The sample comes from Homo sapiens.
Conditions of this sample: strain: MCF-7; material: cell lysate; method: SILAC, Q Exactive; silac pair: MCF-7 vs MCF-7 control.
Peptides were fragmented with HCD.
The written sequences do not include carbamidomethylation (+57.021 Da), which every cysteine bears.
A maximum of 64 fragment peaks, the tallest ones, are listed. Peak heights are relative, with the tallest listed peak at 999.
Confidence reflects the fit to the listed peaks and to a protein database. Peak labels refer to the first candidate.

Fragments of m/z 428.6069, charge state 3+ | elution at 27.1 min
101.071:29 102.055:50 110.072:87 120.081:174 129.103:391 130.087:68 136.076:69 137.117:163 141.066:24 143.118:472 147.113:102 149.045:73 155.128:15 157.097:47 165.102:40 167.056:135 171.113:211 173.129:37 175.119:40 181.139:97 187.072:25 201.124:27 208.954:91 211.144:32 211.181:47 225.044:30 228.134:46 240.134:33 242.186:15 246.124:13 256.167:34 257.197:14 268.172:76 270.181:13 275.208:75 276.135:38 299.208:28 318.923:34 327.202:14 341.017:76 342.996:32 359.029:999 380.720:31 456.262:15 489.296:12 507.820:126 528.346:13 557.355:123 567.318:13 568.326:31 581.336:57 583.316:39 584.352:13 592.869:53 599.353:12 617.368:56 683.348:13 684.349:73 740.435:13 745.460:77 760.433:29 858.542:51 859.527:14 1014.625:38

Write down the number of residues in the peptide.
Length: 12 residues.

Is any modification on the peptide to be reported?
No, there is none to report.

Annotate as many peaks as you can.
imm. E: 102.055
y1-H2O+: 129.103
y1-NH3+: 130.087
a2+: 143.118
y1+: 147.113
b2+: 171.113
internal AVG: 228.134
a3+: 242.186
internal VGV: 256.167
y2-H2O+: 257.197
b3+: 270.181
y2+: 275.208
a4+: 299.208
b4+: 327.202
y9++: 507.820
y10++: 557.355
y11++: 592.869
y5-H2O+: 599.353
y5+: 617.368
y6+: 745.460
y7+: 858.542
y9+: 1014.625

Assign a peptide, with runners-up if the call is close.
VAVGVIKNVEKK (prob. 0.99)

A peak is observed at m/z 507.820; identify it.
What appears at m/z 507.820 is y9++, namely the last 9 residues (GVIKNVEKK), charge 2+.

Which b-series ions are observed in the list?
b2, b3 and b4.

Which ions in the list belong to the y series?
y1, y2, y5, y6, y7, y9, y10 and y11.

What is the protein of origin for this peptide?
Elongation factor 1-alpha 2 (EEF1A2, Q05639), residues 433 to 444.